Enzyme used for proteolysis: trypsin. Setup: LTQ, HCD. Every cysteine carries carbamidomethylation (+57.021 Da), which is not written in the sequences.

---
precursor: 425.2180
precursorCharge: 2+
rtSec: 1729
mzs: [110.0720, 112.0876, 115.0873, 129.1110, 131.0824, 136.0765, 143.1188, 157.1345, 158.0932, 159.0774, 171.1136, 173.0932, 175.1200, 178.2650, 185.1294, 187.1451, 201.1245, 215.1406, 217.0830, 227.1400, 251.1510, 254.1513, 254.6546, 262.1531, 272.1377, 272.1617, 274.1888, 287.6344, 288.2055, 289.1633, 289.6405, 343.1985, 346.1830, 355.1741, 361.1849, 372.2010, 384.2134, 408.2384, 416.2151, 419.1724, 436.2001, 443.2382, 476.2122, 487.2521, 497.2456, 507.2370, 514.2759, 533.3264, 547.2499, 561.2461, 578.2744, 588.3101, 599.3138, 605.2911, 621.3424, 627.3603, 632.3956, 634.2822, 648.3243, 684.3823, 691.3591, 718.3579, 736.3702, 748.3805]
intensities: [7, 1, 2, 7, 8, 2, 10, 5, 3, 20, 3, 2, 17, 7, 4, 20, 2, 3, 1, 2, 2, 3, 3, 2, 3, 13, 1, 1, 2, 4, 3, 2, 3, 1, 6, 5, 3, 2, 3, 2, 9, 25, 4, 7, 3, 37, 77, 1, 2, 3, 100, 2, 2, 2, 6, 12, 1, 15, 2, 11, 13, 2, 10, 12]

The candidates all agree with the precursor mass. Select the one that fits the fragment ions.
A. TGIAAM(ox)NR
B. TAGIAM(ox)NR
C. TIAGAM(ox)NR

A, TGIAAM(ox)NR. Matched b and y ions per candidate: 12 for A, 7 for B and 7 for C.

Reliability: 0.99
Assigned peaks: 112.0876 R-NH3 immonium | 131.0824 a2 | 143.1188 internal GI-CO | 157.1345 internal IA-CO | 158.0932 y1-NH3 | 159.0774 b2 | 171.1136 internal GI | 175.1200 y1 | 185.1294 internal IA | 254.1513 b3-H2O | 272.1377 y2-NH3 | 272.1617 b3 | 289.1633 y2 | 289.6405 y5(2+) | 343.1985 b4 | 346.1830 y6(2+) | 372.2010 y3-CH4SO | 416.2151 precursor-H2O(2+) | 419.1724 y3-NH3 | 436.2001 y3 | 443.2382 y4-CH4SO | 507.2370 y4 | 514.2759 y5-CH4SO | 561.2461 y5-NH3 | 578.2744 y5 | 627.3603 y6-CH4SO | 684.3823 y7-CH4SO | 691.3591 y6 | 748.3805 y7